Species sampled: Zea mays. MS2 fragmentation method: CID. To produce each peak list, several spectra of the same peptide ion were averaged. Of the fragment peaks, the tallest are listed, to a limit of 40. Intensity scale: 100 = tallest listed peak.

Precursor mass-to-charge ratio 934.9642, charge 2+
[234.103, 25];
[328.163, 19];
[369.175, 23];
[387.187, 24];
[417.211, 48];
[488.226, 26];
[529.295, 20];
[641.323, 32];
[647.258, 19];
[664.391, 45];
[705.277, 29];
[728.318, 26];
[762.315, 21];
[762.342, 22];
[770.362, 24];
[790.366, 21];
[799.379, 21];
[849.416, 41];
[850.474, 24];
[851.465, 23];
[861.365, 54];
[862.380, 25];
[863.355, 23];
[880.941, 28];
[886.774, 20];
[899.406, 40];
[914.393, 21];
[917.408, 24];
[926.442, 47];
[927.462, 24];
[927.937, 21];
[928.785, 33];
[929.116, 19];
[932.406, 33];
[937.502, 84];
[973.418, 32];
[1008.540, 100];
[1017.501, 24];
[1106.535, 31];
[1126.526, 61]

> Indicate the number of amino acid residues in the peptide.
The peptide is 18 residues long.

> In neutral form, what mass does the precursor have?
The m/z less the proton mass (1.00728), all multiplied by 2, is 1867.914 Da.

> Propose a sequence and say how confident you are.
  TAVDTGC(+57.02)GVASWGAYLLK, firm

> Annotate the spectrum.
369.175 → b4-H2O
387.187 → b4
488.226 → b5
664.391 → y6
705.277 → b7
762.315 → b8
790.366 → y15-H2O++
799.379 → y15++
850.474 → y7
851.465 → y7 13C
861.365 → b9
862.380 → b9 13C
914.393 → b10-H2O
926.442 → p-NH3++
932.406 → b10
937.502 → y8
1008.540 → y9